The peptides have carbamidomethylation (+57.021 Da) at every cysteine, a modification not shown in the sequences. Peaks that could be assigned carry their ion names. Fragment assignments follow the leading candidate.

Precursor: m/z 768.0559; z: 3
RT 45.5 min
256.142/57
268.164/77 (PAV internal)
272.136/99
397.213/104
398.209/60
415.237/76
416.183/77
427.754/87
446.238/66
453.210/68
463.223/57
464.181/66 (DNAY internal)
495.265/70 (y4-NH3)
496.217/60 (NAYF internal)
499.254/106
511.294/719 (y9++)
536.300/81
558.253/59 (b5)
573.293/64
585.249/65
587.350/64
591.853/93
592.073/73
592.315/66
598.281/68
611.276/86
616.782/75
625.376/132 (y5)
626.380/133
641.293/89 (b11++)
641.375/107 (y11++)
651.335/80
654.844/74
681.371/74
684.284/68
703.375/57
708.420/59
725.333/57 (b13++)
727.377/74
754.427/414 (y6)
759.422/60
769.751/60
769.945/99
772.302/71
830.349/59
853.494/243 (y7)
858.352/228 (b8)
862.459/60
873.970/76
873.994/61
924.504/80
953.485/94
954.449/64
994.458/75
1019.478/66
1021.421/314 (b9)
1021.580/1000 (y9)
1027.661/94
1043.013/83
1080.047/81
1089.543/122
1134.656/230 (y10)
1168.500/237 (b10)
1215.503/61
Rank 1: AMFHADNAYFLPAVEILSHR (good)
Elemental formula: C106H156N28O28S; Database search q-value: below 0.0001; Organism: Caulobacter vibrioides; Order not fixed by the main ion series: A1-A5, D6-A8, P12-A13, I16-R20

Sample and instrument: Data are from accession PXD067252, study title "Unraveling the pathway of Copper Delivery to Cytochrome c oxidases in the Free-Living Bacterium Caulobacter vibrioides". The sample originates from Caulobacter vibrioides NA1000. Recorded for this sample: strain: NA1000; material: whole cells. The proteins underwent trypsin digestion. The instrument in this experiment was timsTOF Pro.